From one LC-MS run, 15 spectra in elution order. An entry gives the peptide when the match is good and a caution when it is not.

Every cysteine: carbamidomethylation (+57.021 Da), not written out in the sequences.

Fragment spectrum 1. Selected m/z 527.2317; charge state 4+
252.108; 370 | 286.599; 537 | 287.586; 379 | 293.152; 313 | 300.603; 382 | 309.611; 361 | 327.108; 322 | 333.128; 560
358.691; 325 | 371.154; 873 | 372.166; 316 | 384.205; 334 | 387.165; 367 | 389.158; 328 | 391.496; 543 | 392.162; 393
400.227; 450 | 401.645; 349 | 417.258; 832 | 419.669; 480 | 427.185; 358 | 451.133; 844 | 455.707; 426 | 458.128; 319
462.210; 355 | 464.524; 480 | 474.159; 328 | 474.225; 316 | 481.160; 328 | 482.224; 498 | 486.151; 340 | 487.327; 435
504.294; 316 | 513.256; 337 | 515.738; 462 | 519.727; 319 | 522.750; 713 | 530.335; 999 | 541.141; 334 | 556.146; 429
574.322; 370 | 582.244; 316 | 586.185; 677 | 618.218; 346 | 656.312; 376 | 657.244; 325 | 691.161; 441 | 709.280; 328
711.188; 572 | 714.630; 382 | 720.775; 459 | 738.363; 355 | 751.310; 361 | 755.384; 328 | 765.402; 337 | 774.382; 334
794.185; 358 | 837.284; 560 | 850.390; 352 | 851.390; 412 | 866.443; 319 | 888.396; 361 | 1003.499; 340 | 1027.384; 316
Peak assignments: y3 (417.26), y4 (530.34), y6 (850.39), y7²⁺ (474.23), y8²⁺ (522.75), b2 (252.11), b3 (389.16), b6 (837.28), b9³⁺ (387.17), y3-NH3 (400.23), b3-H2O (371.15), HCCQ internal (586.19)
Matches: {"HNHCCQPKPPCCIK[+43.0058]AR": "low"}

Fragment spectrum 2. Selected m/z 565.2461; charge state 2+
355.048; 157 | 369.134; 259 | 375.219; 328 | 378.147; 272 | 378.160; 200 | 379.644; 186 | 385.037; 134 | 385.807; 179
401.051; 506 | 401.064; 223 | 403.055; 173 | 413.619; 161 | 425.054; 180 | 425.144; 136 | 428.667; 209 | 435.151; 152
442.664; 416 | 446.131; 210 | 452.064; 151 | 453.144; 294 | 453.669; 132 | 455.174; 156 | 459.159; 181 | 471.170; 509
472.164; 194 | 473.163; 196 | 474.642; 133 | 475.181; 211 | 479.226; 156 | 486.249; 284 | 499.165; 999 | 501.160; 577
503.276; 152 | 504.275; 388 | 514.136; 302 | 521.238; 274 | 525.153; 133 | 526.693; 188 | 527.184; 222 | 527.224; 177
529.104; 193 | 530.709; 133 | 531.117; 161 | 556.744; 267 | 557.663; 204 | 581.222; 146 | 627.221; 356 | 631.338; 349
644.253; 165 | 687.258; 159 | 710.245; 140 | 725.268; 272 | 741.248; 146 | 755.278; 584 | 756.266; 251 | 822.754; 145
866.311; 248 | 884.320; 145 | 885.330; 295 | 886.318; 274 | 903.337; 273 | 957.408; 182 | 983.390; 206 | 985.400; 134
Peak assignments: no ion series assigned
Matches: no confident match

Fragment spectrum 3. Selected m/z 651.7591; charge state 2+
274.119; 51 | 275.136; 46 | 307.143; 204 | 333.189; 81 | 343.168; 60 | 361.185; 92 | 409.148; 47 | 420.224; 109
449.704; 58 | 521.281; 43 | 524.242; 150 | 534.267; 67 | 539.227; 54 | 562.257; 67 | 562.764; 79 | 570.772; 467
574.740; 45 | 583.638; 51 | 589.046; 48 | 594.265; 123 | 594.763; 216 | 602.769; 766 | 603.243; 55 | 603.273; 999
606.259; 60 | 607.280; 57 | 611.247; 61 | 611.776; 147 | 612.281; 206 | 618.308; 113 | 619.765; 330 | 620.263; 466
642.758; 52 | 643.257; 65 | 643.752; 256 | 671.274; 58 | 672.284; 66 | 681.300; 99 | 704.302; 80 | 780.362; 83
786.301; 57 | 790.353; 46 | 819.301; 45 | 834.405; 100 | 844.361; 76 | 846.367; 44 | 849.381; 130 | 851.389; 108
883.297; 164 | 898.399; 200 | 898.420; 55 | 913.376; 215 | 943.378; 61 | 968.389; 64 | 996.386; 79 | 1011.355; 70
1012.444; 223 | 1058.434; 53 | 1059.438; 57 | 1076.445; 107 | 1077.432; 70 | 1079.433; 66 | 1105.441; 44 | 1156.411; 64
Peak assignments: y2 (307.14), y3 (420.22), y4 (534.27), y5 (681.30), y6 (844.36), y7 (1011.36), b6 (883.30), b7 (996.39), b8 (1156.41), y6-CH4SO (780.36), y7-H3PO4 (913.38), y8-H3PO4 (1076.45), b2-NH3 (275.14), b3-H3PO4 (361.19), b4-H3PO4 (524.24), b5-H3PO4 (671.27), b6-CH4SO (819.30), b7-H3PO4 (898.40), b7-H3PO4²⁺ (449.70), b8-H3PO4 (1058.43), a7 (968.39), prec-H3PO4²⁺ (602.77), prec-CH4SO²⁺ (619.77), prec-H2O²⁺ (642.76), prec-NH3²⁺ (643.26), prec-H3PO4²⁺+i (603.27), prec-CH4SO²⁺+i (620.26), b8-H3PO4+i (1059.44)
Matches: {"KYS[+79.9663]YM[+15.9949]NICK": "very high"}
Mods: phosphorylation on S3 and oxidation on M5
Bond coverage: 7 of 8

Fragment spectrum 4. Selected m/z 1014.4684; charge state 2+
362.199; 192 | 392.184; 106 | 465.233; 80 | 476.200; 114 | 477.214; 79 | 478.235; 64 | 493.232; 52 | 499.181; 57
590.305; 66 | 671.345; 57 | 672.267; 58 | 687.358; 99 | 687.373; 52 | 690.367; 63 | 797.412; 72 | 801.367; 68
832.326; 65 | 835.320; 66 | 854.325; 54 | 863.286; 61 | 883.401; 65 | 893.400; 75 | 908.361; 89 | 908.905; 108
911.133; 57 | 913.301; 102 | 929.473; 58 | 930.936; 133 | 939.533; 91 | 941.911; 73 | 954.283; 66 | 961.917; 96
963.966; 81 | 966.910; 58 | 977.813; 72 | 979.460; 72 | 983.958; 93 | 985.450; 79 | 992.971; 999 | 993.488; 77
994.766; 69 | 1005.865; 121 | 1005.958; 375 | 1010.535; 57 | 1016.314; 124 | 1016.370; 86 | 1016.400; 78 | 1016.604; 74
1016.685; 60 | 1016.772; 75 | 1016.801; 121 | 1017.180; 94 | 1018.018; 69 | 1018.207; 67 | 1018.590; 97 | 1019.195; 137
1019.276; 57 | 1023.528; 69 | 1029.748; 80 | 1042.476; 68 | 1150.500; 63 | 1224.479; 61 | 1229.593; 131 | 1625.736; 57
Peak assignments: y3 (362.20), y5 (590.31), y6 (687.37), y8 (929.47), y10 (1229.59), y7-H2O (797.41), y13-NH3²⁺ (801.37), y15-NH3²⁺ (893.40), b5-H2O (392.18), b6-H2O (493.23), b9-NH3²⁺ (477.21), prec-NH3²⁺ (1005.96)
Matches: {"APGPSTCQK[+43.0058]ENQPLDSQK": "low"}

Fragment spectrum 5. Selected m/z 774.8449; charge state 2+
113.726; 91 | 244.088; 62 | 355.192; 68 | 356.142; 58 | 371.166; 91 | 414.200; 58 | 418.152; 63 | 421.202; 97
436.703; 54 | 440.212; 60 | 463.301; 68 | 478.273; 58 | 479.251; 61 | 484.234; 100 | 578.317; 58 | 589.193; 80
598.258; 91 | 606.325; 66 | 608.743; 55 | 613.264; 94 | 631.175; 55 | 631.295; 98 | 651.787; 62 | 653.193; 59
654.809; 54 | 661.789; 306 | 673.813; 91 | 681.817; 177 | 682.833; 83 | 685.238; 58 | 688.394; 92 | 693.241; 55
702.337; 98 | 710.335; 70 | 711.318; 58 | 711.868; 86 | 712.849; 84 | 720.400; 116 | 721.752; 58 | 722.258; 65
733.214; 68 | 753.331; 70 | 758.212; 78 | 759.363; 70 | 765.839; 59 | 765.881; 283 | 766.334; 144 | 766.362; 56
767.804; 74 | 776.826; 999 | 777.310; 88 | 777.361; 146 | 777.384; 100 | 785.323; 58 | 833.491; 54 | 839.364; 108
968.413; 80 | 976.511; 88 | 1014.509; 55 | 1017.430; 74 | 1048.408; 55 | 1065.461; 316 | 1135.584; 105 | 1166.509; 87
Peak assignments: y7 (968.41), y8 (1065.46), y9 (1166.51), y11²⁺ (681.82), b5 (484.23), b7 (710.34), b8 (839.36), y10-H2O²⁺ (631.30), prec-H2O²⁺ (765.84), prec-NH3²⁺ (766.33)
Matches: {"ADT[-18.0106]LTPEECQQFK": "very low", "AD[-18.0106]TLTPEECQQFK": "very low"}
Same sequence; the site is what is uncertain.

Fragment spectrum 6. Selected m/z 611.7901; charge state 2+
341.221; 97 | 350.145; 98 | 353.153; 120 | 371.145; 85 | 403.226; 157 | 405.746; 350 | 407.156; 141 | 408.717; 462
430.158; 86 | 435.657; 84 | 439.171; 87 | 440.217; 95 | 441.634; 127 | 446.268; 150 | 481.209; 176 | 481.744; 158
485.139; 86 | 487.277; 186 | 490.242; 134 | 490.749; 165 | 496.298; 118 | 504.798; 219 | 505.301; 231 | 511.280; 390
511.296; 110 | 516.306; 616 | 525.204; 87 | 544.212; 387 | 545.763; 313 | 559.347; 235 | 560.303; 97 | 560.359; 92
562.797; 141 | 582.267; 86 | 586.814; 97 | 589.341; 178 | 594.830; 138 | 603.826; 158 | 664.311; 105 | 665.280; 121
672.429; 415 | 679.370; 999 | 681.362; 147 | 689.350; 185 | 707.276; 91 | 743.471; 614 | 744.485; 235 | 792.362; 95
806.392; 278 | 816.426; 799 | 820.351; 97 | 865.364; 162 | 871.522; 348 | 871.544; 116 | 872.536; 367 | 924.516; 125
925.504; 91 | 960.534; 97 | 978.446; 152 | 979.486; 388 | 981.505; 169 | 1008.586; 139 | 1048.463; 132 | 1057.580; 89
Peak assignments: y3 (403.23), y4 (516.31), y5 (679.37), y6 (816.43), y6²⁺ (408.72), y7 (979.49), y7²⁺ (490.24), b3 (407.16), b4 (544.21), b5 (707.28), b6 (820.35), b8 (1048.46), y8-NH3²⁺ (545.76), a6 (792.36)
Matches: {"DQYHYLLDR": "very high"}
Mods: none
Bond coverage: 6 of 8

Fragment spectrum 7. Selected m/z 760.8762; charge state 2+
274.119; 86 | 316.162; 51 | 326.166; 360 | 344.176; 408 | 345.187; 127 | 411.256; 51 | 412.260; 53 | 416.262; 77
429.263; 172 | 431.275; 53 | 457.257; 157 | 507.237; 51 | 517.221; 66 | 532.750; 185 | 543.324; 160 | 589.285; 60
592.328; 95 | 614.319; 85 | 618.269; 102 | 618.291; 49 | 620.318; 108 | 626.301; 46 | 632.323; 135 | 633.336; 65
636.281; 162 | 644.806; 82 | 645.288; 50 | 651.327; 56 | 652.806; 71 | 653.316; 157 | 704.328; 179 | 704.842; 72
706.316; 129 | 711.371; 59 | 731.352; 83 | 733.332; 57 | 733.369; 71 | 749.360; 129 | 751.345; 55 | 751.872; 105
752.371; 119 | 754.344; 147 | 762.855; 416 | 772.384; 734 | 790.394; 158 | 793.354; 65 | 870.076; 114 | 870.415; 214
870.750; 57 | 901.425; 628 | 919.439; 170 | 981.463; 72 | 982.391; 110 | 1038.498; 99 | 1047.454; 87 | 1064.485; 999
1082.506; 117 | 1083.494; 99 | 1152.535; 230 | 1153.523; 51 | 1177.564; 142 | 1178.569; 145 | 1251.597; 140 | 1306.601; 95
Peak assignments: y5 (632.32), y7 (772.38), y8 (901.43), y9 (1064.49), y9²⁺ (532.75), y10 (1177.56), y10²⁺ (589.29), y11 (1306.60), y12²⁺ (704.33), b3 (344.18), b4 (457.26), b5 (620.32), b6 (749.36), y5-H2O (614.32), y9-NH3 (1047.45), y11-H2O²⁺ (644.81), y11-NH3²⁺ (645.29), b3-H2O (326.17), b6-H2O (731.35), a4 (429.26), a5 (592.33), prec-H2O²⁺ (751.87), TEIY internal (507.24), prec-H2O²⁺+i (752.37), y10+i (1178.57)
Matches: {"ITEIYEGT[-18.0106]SEIQR": "low", "ITEIYE[-18.0106]GTSEIQR": "very low", "ITEIYEGTS[-18.0106]EIQR": "very low", "ITEIYEGTSE[-18.0106]IQR": "very low"}
Same sequence; the site is what is uncertain.

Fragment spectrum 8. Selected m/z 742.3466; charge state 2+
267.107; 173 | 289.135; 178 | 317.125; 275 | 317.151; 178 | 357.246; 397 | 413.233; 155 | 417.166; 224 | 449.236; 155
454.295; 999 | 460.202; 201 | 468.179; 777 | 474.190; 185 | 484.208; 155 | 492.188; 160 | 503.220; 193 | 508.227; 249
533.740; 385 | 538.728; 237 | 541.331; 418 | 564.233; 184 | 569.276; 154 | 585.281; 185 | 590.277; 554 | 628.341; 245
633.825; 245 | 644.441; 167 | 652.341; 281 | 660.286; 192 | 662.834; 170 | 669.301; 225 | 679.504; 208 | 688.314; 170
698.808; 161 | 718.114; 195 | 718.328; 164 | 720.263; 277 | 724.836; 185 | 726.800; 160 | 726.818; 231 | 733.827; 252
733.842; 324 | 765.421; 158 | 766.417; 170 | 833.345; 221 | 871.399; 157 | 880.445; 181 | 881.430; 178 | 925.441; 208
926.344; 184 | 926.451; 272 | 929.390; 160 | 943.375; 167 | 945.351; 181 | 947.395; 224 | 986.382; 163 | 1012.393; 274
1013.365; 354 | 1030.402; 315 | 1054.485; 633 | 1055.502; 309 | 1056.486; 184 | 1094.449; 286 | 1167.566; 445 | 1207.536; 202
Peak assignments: y3 (357.25), y4 (454.30), y5 (541.33), y7 (765.42), y8 (925.44), y9 (1054.49), y10 (1167.57), y11²⁺ (633.83), b3 (317.13), b8 (943.38), b9 (1030.40), b10²⁺ (564.23), b12²⁺ (669.30), b9-H2O (1012.39), b12-H2O²⁺ (660.29), a3 (289.14), prec-NH3²⁺ (733.84)
Matches: {"CGVLECSHSPPLK": "very high"}
Mods: only the fixed ones
Bond coverage: 9 of 12

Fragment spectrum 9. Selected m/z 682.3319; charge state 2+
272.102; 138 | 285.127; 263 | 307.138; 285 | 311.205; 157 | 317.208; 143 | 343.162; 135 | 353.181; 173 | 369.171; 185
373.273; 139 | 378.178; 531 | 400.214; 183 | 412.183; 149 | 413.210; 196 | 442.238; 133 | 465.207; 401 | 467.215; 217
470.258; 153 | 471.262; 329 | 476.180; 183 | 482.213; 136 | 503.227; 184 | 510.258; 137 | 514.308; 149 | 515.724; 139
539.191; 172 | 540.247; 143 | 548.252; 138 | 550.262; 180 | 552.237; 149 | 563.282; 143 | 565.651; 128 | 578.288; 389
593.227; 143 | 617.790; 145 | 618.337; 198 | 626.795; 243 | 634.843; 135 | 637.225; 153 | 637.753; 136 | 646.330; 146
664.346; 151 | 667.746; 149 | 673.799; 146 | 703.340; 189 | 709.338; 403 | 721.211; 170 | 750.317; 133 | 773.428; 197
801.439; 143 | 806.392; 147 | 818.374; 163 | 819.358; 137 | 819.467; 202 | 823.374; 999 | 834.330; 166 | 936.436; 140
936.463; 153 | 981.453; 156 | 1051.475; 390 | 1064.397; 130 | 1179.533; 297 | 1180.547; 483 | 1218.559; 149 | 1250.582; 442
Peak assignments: y2 (307.14), y3 (378.18), y4 (465.21), y5 (578.29), y6 (709.34), y7 (823.37), y7²⁺ (412.18), y8 (936.46), y9 (1051.48), y11 (1179.53), y12 (1250.58)
Matches: {"IAGADINMLSACK": "very high"}
Mods: only the fixed ones
Bond coverage: 10 of 12

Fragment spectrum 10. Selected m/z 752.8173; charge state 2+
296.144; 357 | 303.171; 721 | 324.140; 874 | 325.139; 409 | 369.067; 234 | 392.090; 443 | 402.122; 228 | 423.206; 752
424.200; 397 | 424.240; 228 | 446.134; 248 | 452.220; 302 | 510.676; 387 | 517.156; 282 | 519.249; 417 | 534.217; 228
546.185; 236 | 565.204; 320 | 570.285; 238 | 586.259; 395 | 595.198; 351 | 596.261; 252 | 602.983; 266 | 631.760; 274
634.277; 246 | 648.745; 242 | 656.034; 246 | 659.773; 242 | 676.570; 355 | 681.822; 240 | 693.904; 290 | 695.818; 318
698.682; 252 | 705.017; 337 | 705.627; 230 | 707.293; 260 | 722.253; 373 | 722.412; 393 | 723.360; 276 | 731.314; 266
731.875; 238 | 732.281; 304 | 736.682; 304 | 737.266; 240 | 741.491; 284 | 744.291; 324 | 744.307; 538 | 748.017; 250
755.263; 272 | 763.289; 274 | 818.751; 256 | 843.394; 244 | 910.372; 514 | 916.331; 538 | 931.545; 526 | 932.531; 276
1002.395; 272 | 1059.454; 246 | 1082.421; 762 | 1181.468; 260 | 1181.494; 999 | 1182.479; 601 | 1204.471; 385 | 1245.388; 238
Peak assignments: y2 (303.17), y4 (519.25), y5 (634.28), y7 (910.37), y9 (1082.42), y10 (1181.49), y11²⁺ (659.77), b2 (324.14), b3 (423.21), a2 (296.14), prec-NH3²⁺ (744.31)
Matches: {"WHVGDFEDTDQR": "very high"}
Mods: none
Bond coverage: 7 of 11

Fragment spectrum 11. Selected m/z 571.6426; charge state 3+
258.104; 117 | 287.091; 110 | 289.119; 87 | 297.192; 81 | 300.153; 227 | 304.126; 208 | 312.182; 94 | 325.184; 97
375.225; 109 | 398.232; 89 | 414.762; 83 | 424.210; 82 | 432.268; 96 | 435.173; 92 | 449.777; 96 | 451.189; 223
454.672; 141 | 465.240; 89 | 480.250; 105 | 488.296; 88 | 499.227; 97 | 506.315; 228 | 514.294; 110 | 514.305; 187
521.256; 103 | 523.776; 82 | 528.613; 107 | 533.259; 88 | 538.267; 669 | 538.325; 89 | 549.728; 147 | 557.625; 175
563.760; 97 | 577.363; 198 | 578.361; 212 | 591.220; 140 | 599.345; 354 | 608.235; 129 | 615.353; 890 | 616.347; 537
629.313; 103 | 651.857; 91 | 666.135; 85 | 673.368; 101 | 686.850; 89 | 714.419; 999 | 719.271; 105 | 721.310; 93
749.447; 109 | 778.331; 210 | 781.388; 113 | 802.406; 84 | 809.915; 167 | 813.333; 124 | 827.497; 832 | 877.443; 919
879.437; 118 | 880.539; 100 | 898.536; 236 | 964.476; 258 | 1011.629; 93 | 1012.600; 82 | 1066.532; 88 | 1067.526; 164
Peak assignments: y4 (538.27), y7 (877.44), y8 (964.48), y9²⁺ (533.26), b6 (577.36), b8 (749.45)
Matches: {"PILPGVATSPELPEHR": "moderate"}

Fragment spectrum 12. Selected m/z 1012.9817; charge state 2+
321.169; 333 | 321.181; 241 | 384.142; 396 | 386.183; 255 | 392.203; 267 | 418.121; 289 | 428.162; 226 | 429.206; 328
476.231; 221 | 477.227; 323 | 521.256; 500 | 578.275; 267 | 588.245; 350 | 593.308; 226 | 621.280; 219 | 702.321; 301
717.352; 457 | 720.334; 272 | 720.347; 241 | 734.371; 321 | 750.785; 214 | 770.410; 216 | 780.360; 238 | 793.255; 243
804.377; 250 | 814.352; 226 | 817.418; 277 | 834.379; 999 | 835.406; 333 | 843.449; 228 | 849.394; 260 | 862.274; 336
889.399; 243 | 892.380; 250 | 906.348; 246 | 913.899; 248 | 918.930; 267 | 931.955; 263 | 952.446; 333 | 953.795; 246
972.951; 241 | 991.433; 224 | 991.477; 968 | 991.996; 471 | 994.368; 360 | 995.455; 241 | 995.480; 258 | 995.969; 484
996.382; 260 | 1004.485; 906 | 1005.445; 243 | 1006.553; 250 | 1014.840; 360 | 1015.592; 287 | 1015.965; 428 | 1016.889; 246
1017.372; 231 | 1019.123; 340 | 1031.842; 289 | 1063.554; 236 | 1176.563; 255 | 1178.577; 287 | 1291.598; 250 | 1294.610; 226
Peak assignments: no ion series assigned
Matches: not identified

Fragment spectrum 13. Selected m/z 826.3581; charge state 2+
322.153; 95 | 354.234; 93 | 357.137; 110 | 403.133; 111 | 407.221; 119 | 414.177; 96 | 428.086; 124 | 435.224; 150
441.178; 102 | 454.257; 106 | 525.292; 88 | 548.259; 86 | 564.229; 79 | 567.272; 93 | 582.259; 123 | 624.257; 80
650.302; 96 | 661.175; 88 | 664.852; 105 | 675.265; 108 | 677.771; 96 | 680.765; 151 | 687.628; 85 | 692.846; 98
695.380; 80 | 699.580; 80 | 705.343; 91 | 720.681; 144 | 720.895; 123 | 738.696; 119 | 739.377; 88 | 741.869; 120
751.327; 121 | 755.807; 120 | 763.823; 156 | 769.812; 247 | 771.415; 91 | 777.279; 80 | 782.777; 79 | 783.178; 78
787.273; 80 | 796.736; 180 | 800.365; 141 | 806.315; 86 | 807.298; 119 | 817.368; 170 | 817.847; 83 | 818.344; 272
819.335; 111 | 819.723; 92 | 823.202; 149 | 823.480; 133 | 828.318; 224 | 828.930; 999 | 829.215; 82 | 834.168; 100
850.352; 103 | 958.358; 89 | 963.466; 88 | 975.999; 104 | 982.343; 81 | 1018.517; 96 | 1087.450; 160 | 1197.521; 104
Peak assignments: y4 (582.26), y10²⁺ (677.77), y12²⁺ (769.81), b5-H2O (548.26), prec-H2O²⁺ (817.37), prec-NH3²⁺ (817.85)
Matches: {"LPSHMACCLCQFK": "low"}

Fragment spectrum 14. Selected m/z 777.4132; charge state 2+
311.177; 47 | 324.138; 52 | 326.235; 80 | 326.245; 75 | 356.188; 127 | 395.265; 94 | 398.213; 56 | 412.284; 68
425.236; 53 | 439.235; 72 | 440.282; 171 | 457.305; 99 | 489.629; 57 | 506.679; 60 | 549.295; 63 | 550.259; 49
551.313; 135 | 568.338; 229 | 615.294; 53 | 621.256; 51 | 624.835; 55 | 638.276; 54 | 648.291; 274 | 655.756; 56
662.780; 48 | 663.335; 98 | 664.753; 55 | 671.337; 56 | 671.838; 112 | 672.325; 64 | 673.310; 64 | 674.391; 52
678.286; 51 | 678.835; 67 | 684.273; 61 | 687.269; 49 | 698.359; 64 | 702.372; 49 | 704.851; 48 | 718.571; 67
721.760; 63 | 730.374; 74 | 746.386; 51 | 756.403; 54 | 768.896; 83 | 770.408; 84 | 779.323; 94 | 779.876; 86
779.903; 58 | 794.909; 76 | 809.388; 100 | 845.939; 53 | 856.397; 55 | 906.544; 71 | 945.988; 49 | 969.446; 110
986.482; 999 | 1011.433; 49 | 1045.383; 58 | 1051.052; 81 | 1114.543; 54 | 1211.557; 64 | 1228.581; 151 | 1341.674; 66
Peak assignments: y5 (648.29), y8 (986.48), y9 (1114.54), y10 (1228.58), y11 (1341.67), y11²⁺ (671.34), b3 (326.25), b4 (440.28), b5 (568.34), y8-NH3 (969.45), y10-NH3 (1211.56), b5-NH3 (551.31), prec-NH3²⁺ (768.90), LNQ internal (356.19)
Matches: {"LVLNQPLQSYHEL": "high"}
Mods: none
Bond coverage: 5 of 12

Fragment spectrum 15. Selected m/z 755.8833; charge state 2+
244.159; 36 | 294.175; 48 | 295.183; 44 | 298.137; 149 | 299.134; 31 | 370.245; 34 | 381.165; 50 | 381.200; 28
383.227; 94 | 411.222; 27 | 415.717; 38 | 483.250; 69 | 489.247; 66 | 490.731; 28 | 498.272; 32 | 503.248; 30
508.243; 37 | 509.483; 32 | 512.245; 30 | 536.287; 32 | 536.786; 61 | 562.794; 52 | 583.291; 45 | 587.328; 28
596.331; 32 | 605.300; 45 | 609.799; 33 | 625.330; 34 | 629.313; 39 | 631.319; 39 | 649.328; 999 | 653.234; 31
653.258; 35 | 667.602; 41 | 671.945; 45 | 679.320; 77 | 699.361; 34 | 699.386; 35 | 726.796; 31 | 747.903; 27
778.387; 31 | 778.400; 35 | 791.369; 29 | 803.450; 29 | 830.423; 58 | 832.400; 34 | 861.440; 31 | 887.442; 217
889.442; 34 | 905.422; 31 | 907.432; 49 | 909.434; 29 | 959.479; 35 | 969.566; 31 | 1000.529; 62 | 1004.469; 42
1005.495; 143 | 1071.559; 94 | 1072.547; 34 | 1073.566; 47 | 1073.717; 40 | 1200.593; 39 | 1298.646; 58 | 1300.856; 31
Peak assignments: y2 (294.18), y6 (830.42), y7 (887.44), y8 (1000.53), y9 (1071.56), y9²⁺ (536.29), y10 (1200.59), y11²⁺ (649.33), b10 (1004.47), PEA internal (298.14), GHW internal (381.17), PEAI internal (411.22), PEAIGH internal (605.30)
Matches: {"GGVPEAIGHWNVFK": "high"}
Mods: none
Bond coverage: 8 of 13

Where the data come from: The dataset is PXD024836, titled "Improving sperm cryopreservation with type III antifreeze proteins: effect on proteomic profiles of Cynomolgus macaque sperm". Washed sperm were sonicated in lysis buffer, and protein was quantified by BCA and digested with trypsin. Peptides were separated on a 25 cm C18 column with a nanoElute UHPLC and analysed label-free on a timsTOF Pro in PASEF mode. The sample: organism: Macaca fascicularis; material: sperm. Digestion of the proteins employed trypsin. For these measurements the instrument was timsTOF Pro.